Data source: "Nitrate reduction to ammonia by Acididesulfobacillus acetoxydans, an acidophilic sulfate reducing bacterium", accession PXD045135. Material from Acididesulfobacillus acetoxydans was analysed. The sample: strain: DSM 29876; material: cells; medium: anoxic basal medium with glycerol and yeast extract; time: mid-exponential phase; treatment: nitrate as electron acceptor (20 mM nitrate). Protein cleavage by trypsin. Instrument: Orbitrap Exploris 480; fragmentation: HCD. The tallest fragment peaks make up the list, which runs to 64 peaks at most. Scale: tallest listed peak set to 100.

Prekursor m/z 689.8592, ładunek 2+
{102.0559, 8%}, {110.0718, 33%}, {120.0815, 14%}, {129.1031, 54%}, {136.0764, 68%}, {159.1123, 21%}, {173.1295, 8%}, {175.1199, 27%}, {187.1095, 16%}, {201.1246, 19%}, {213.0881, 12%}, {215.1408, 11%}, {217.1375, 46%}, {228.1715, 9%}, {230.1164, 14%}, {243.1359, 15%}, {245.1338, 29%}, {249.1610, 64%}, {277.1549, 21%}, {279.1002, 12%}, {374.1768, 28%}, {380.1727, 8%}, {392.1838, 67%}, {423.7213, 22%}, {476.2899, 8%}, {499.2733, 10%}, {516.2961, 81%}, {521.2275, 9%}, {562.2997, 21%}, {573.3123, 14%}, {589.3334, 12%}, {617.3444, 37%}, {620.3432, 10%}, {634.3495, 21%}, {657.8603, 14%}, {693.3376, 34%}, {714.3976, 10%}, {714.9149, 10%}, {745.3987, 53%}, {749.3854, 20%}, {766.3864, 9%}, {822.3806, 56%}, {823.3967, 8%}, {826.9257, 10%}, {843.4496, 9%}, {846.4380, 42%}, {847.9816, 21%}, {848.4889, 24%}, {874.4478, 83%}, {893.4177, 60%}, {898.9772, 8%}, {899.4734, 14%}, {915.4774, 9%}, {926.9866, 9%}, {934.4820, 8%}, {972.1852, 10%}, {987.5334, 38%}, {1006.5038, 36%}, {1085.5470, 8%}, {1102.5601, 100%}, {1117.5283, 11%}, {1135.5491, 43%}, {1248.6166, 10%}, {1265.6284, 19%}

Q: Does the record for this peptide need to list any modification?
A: No, none to report.

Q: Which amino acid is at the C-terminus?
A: Arginine, written R.

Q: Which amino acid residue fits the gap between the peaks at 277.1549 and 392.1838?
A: The gap equals 115.0289 and corresponds to aspartate (D), which has a residue mass of 115.0269.

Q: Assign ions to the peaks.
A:
102.0559	imm E
120.0815	imm F
136.0764	imm Y
175.1199	y1
215.1408	int IE-CO
230.1164	int QT
243.1359	int IE
249.1610	a2
277.1549	b2
279.1002	int YD
374.1768	b3-H2O
392.1838	b3
499.2733	y4-NH3
516.2961	y4
521.2275	int YDIE
617.3444	y5
745.3987	y6
874.4478	y7
987.5334	y8
1102.5601	y9
1265.6284	y10

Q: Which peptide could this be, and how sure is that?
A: IYDIEQTPPFR
Conf.: 99%

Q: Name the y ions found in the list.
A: y1, y4, y5, y6, y7, y8, y9 and y10.

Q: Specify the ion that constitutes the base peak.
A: The signal at m/z 1102.5601 is annotated y9: the last 9 residues (DIEQTPPFR), charge 1+.

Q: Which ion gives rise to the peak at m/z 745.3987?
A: The peak at m/z 745.3987 is assigned to y6, which represents the last 6 residues (QTPPFR), charge 1+.

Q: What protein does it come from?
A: Permease family (DEACI_1362, A0A8S0W7F7), residues 6 to 16.